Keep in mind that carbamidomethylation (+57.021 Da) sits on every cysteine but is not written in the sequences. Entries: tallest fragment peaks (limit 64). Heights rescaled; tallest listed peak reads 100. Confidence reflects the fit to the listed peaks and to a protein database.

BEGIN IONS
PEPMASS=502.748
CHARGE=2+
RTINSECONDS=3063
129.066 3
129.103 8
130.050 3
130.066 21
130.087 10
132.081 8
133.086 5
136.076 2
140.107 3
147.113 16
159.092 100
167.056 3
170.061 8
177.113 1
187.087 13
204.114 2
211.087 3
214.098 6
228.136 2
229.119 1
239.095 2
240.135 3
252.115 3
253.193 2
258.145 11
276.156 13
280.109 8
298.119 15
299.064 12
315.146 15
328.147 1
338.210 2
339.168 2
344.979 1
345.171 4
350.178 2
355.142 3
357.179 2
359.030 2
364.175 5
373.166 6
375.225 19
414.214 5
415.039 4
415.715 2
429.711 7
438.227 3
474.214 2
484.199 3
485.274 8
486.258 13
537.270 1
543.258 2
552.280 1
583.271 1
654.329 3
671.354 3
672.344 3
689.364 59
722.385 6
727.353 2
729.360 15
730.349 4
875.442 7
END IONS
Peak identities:
- 129.103: y(1)-18
- 130.050: b(1)
- 130.087: y(1)-17
- 147.113: y(1)
- 159.092: imm. W
- 228.136: internal QV
- 229.119: internal VE
- 258.145: y(2)-18
- 276.156: y(2)
- 298.119: b(2)-18
- 315.146: internal WQ
- 339.168: internal QVE-18
- 345.171: internal WW-28
- 357.179: internal QVE
- 373.166: internal WW
- 375.225: y(3)
- 414.214: internal WQV
- 429.711: y(6)-17^2
- 438.227: y(6)^2
- 474.214: a(3)
- 484.199: b(3)-18
- 485.274: y(4)-18
- 486.258: y(4)-17
- 543.258: internal WQVE
- 671.354: y(5)-18
- 672.344: y(5)-17
- 689.364: y(5)
- 875.442: y(6)
Top candidate: (+42.01)-SWWQVEK
P(correct): 0.99
PTMs: acetylation on the N-terminus
Monoisotopic mass: 1003.4763 Da
From protein: Synaptic vesicle membrane protein VAT-1 homolog-like (VAT1L, Q9HCJ6)
Location: 294-300
Taxon: Homo sapiens
Order not shown by the fragments: W3-Q4

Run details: Species: Homo sapiens. Proteolysis was carried out with trypsin. The method of fragmentation was HCD.